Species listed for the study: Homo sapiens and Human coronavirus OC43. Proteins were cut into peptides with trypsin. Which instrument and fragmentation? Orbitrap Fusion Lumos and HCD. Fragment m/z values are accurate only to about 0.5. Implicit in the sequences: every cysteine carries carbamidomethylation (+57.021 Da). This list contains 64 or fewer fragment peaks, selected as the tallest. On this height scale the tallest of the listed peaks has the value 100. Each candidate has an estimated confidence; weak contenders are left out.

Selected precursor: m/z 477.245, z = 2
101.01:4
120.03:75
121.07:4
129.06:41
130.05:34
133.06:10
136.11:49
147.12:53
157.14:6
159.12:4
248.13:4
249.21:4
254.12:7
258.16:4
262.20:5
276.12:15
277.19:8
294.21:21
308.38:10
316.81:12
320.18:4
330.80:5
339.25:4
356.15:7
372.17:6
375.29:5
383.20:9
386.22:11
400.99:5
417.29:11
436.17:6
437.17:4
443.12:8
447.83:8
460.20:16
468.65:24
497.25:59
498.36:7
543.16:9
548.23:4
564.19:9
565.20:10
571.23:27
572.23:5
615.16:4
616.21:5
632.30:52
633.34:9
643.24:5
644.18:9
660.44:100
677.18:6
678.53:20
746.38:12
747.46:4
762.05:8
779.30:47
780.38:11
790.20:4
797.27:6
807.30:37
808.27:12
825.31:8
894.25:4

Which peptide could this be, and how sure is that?
1) RPENYFK (confidence 99%)

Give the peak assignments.
120.03: F immonium, 129.06: a1, 136.11: Y immonium, 147.12: y1, 254.12: b2, 276.12: y2-H2O, 294.21: y2, 383.20: b3, 497.25: b4, 498.36: b4 M+1, 571.23: y4, 572.23: y4 M+1, 643.24: b5-NH3, 660.44: b5, 807.30: b6, 808.27: b6 M+1